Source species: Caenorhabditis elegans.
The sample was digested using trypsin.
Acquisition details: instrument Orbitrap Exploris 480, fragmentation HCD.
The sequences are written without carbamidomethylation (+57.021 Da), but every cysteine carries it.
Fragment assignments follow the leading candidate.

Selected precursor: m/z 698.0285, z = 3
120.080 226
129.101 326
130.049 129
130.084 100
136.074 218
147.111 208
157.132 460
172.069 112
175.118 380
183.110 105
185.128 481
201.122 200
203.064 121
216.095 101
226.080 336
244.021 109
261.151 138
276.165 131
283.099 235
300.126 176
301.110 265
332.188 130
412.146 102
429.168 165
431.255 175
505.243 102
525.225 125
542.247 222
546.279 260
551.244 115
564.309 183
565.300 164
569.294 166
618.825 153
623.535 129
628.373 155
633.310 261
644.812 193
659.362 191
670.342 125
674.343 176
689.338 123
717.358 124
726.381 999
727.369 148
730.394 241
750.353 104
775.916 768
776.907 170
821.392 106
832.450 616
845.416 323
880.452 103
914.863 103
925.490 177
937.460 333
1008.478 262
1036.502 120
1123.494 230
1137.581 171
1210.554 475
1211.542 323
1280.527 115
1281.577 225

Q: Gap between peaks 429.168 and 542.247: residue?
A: The gap amounts to 113.079; the matching residue is leucine or isoleucine (L/I) at residue mass 113.084.

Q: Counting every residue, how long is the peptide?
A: It contains 19 residues.

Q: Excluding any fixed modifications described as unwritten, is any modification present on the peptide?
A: Yes, the peptide carries acetylation on the N-terminus.

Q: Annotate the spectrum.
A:
  175.12 y1 +R
  628.37 y5
  880.45 y7 +HD
  1137.58 y10 +TVG
  569.29 y10++
  618.83 y11++ +V
  726.38 y13++ +SQ
  775.92 y14++ +V
  832.45 y15++ +L
  130.05 b1 +(ac)-S
  301.11 b3 +NG
  429.17 b4 +Q
  542.25 b5 +L
  845.42 b16++
  674.34 y12-NH3++
  717.36 y13-H2O++
  226.08 b2-H2O
  283.10 b3-H2O
  412.15 b4-NH3
  525.23 b5-NH3
  937.46 b9-H2O
  216.10 a2
  172.07 internal NG
  183.11 internal VT-H2O
  201.12 internal VT
  300.13 internal NGQ

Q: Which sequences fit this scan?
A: (ac)-SNGQLVSQVTVGHDKPLDR (99%)

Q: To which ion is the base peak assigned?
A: m/z 726.381 corresponds to y13++, i.e. the last 13 residues (SQVTVGHDKPLDR), charge 2+.

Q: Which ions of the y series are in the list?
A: y1, y5, y7, y10, y11, y13, y14 and y15.

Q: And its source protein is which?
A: Probable histone deacetylase complex subunit SAP18 (C16C10.4, Q09250), residues 2 to 20.